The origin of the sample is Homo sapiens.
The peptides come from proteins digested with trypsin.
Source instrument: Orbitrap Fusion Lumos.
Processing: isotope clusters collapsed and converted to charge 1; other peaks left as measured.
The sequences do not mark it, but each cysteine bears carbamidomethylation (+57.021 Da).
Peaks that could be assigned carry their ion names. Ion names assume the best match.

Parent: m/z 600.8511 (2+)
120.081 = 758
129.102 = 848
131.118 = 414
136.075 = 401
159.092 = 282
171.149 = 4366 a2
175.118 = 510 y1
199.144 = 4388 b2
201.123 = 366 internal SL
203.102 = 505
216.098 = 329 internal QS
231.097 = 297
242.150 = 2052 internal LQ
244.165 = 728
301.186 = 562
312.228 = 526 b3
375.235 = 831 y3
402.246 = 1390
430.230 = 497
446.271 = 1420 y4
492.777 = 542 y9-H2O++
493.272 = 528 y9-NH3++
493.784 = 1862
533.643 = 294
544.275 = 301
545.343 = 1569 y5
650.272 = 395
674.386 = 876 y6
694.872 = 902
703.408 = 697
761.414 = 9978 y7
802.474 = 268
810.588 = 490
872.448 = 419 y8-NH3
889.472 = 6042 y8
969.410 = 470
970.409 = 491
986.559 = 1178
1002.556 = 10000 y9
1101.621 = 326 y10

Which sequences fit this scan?
VVLQSEVASLR
How sure: almost certain

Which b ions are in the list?
b2 and b3.

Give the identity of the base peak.
The signal at m/z 1002.556 is annotated y9: the last 9 residues (LQSEVASLR), charge 1+.